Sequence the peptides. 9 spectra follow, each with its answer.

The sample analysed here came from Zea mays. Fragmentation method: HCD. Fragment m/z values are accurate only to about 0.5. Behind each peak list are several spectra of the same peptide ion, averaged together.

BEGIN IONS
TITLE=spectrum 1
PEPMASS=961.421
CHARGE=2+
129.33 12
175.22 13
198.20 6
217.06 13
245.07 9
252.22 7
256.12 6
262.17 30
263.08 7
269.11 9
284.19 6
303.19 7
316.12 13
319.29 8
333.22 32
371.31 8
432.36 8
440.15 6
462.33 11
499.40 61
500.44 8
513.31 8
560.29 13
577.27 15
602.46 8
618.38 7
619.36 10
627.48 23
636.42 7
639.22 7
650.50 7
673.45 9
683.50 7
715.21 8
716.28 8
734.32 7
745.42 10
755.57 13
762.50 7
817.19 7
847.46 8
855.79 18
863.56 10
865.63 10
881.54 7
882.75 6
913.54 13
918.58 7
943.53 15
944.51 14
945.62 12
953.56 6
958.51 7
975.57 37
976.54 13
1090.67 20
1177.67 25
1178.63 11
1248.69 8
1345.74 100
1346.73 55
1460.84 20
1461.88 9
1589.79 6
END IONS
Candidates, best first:
- M(+15.99)NAEDPASDGYQQPVQR	0.99
Matched intensity: 65%
Peak identities: y12 (1345.74), y4 (499.40), y12 13C (1346.73), y8 (975.57), b3 (333.22), b2 (262.17), y10 (1177.67), y5 (627.48), y9 (1090.67), y13 (1460.84), b5 (577.27), b5-NH3 (560.29), y6 (755.57), y1 (175.22), y8 13C (976.54), b3-NH3 (316.12), y10 13C (1178.63), b4 (462.33), b7 (745.42), b2-NH3 (245.07), y13 13C (1461.88), y12(2+) (673.45), y4 13C (500.44), y11 (1248.69), y2 (303.19), y7 (918.58), y8-NH3 (958.51), y14 (1589.79)

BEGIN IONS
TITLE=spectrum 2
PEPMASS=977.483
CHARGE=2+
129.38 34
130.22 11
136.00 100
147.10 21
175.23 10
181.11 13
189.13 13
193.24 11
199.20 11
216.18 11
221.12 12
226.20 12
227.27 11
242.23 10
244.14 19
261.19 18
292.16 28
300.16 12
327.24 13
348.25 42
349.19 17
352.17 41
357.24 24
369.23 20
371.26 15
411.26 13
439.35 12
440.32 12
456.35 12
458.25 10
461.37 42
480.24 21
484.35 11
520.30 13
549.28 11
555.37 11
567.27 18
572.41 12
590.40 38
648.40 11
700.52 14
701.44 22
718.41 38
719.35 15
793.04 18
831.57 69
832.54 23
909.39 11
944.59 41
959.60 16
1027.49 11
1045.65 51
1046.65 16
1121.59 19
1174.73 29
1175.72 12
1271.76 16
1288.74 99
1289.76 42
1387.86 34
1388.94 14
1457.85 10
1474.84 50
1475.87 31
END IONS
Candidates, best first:
- MGYQSVNETILQELSNK	0.99
Matched intensity: 70%
Peak identities: imm Y (136.00), y11 (1288.74), y7 (831.57), y9 (1045.65), y13 (1474.84), y11 13C (1289.76), y4 (461.37), y3 (348.25), y8 (944.59), b3 (352.17), y6 (718.41), y5 (590.40), y12 (1387.86), y13 13C (1475.87), y10 (1174.73), y7 13C (832.54), y6-NH3 (701.44), y1 (147.10), b4 (480.24), y2-NH3 (244.14), y2 (261.19), b5 (567.27), y9 13C (1046.65), y6 13C (719.35), y6-H2O (700.52), y12 13C (1388.94), b2 (189.13), y10 13C (1175.72), y5-H2O (572.41), b8 (909.39), b6-H2O (648.40), b5-H2O (549.28), y13-NH3 (1457.85)

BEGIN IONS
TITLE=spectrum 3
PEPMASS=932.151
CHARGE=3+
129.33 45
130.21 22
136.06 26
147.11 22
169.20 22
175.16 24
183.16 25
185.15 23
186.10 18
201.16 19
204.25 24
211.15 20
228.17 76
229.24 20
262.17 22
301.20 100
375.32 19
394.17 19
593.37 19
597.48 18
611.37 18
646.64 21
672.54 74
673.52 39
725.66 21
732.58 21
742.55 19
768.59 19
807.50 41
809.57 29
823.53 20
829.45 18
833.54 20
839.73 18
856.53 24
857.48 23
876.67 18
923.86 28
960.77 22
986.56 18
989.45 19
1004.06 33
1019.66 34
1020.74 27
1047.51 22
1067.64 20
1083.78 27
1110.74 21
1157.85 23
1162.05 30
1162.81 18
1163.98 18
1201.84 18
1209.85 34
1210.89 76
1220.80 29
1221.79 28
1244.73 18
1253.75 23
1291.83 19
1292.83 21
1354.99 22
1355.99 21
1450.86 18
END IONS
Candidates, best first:
- LNFPSAASSLQ(+0.98)DLSAAGGSPLHPTLVSR	0.99
Matched intensity: 44%
Peak identities: y25(2+) (1210.89), b2 (228.17), y6 (672.54), b17-H2O(2+) or y25(3+) (807.50), y6 13C (673.52), y9 (1019.66), y20(2+) (1004.06), y24(2+) (1162.05), y12 (1220.80), y7 (809.57), y9 13C (1020.74), y26(3+) (856.53), y1 (175.16), y21(2+) (1047.51), y2 (262.17), y19(2+) (960.77), y15(2+) (725.66), b23(2+) (1110.74), y13(2+) (646.64), b2-NH3 (211.15), y13 (1291.83), b3 (375.32), y17(2+) (839.73), y25-H2O(2+) (1201.84)

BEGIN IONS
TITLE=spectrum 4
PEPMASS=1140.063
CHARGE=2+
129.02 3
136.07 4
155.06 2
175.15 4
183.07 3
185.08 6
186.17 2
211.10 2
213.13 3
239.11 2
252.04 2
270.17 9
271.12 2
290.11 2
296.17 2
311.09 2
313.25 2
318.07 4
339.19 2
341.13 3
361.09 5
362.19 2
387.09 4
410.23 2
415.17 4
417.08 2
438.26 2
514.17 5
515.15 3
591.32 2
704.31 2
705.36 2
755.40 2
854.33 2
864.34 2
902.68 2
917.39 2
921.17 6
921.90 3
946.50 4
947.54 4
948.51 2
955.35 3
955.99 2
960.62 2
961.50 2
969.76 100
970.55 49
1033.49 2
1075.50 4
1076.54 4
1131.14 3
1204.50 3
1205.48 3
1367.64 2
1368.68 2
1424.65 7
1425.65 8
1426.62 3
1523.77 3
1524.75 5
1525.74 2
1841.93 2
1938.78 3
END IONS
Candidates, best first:
- LVGAPPGYVGYEEGGQ(+0.98)LTESVR	0.99
Matched intensity: 52%
Peak identities: y18(2+) (969.76), b3 (270.17), y13 (1425.65), a2 (185.08), y3 (361.09), y14 (1524.75), y1 (175.15), imm Y (136.07), y11 (1205.48), y18 (1938.78), b4 (341.13), y13 13C (1426.62), b2 (213.13), precursor-H2O(2+) (1131.14), y17 (1841.93), a4 (313.25), b8 (755.40), y5 (591.32), y14 13C (1525.74), y6 (704.31), y3 13C (362.19), b5 (438.26)

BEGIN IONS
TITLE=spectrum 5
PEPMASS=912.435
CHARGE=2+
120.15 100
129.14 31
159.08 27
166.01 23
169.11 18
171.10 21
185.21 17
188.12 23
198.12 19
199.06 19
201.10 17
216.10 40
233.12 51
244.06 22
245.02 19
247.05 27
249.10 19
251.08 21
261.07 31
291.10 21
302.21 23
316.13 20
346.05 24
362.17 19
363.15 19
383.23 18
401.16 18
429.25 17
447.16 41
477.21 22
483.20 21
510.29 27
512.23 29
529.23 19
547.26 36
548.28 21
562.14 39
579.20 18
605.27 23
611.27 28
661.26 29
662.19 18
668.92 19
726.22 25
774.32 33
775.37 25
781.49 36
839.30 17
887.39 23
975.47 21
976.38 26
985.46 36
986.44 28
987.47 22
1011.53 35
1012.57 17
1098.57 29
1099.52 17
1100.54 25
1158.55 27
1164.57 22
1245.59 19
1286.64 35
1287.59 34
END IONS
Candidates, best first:
- NTFTDFIDC(+57.02)AEHLIK	0.90
Matched intensity: 33%
Peak identities: imm F (120.15), b4-NH3 (447.16), b2 (216.10), b5-NH3 (562.14), y8 (985.46), y1-H2O (129.14), y9 (1098.57), y8 13C (986.44), y4 (510.29), b6 (726.22), b3-NH3 (346.05), a2 (188.12), b2-NH3 (199.06), b2-H2O (198.12), y10 (1245.59), b5 (579.20), b7 (839.30), y9 13C (1099.52)

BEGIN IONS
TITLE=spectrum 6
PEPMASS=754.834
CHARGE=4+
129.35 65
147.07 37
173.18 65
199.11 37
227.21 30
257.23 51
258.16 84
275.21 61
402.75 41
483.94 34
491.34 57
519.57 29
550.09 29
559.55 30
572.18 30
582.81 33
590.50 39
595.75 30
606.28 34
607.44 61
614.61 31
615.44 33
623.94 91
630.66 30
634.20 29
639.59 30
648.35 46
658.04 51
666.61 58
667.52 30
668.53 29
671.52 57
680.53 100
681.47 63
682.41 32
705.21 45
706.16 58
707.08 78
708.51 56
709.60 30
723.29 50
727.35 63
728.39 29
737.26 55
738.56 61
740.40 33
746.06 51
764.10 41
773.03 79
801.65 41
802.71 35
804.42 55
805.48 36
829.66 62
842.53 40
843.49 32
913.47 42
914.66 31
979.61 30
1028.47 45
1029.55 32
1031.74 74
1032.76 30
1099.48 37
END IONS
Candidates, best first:
- M(+15.99)EM(+15.99)KHDPESELIETTNADADHVTDQK	0.99
Matched intensity: 42%
Peak identities: b11(2+) (680.53), b10(2+) (623.94), y14(2+) (773.03), y6 (727.35), y15(2+) (829.66), y20(3+) (738.56), y2 (275.21), y4 (491.34), y13(2+) (708.51), b6 (804.42), y2-H2O (257.23), y9 (1028.47), y8 (913.47), b13(2+) (801.65), b6(2+) (402.75), y7 (842.53), y5 (590.50), y10 (1099.48), y1 (147.07), b6 13C (805.48), y9 13C (1029.55), y8 13C (914.66), b9(2+) (559.55), y6 13C (728.39), y17(3+) or b16-H2O(3+) (634.20)

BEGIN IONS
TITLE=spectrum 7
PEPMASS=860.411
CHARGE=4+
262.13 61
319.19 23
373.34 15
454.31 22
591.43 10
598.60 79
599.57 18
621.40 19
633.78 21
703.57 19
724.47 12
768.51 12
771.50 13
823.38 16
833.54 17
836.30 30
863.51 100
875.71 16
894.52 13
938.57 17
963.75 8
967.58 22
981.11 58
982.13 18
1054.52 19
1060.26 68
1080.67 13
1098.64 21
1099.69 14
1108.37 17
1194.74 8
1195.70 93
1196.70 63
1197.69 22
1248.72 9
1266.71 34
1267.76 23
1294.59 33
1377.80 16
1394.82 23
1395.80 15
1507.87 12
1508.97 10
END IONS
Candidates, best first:
- NM(+15.99)GYQNQPEHEQFAQLLQAPHEEAQMIIK	0.90
Matched intensity: 67%
Peak identities: y22(3+) (863.51), y10 (1195.70), y10(2+) (598.60), y27(3+) (1060.26), y10 13C (1196.70), b2 (262.13), y11 (1266.71), y22(2+) (1294.59), y11 13C (1267.76), b3 (319.19), y12 (1394.82), a4 (454.31), y9 (1098.64), y6 (703.57), y12-NH3 (1377.80), y12 13C (1395.80), y3 (373.34), y9 13C (1099.69), y9-H2O (1080.67), b6 (724.47), y13 (1507.87), y13 13C (1508.97), y11-H2O (1248.72)

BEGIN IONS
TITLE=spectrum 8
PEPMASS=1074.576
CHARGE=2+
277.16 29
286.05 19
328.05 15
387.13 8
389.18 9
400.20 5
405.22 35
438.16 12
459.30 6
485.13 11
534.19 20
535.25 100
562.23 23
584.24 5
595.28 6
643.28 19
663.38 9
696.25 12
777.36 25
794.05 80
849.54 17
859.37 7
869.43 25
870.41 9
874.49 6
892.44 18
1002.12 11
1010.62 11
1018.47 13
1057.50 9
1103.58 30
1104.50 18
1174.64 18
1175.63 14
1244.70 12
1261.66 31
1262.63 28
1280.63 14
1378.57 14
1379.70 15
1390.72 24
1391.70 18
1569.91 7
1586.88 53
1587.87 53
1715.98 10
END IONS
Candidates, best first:
- LYGVEPVESAVLNGGKPGPHK	0.99
Matched intensity: 78%
Peak identities: y5 (535.25), y16(2+) (794.05), y16 13C (1587.87), y16 (1586.88), a4 (405.22), y13 (1261.66), y11 (1103.58), b2 (277.16), y13 13C (1262.63), y8 (777.36), b8-H2O (869.43), y14 (1390.72), b5 (562.23), a5 (534.19), y11 13C (1104.50), y14 13C (1391.70), y12 (1174.64), y17-H2O(2+) (849.54), y12 13C (1175.63), y20(2+) (1018.47), y4 (438.16), y13-NH3 (1244.70), y17 (1715.98), b8-H2O 13C (870.41), y6 (663.38), y16-NH3 (1569.91), a8 (859.37), y9-NH3 (874.49)

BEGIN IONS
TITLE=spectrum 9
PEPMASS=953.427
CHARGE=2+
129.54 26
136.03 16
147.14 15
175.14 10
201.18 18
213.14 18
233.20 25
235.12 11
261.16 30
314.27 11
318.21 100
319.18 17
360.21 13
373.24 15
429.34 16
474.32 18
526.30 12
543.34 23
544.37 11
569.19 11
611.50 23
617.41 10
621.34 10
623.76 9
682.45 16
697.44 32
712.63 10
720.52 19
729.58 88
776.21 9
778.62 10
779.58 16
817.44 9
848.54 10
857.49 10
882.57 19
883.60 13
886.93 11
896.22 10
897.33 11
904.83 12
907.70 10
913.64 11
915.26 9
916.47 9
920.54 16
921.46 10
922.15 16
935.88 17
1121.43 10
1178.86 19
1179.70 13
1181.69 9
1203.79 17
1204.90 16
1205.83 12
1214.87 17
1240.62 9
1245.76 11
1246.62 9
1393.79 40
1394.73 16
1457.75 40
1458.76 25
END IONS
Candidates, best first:
- LFGMPDTDM(+15.99)AEAHNAAAK	0.99
Matched intensity: 41%
Peak identities: b3 (318.21), y14(2+) (729.58), y14 (1457.75), b2 (261.16), a2 (233.20), y14 13C (1458.76), y6 (611.50), y9 (882.57), y2-NH3 (201.18), y5 (474.32), y7 (682.45), y1 (147.14), y4 (360.21), y9 13C (883.60), y12 (1245.76), y12 13C (1246.62)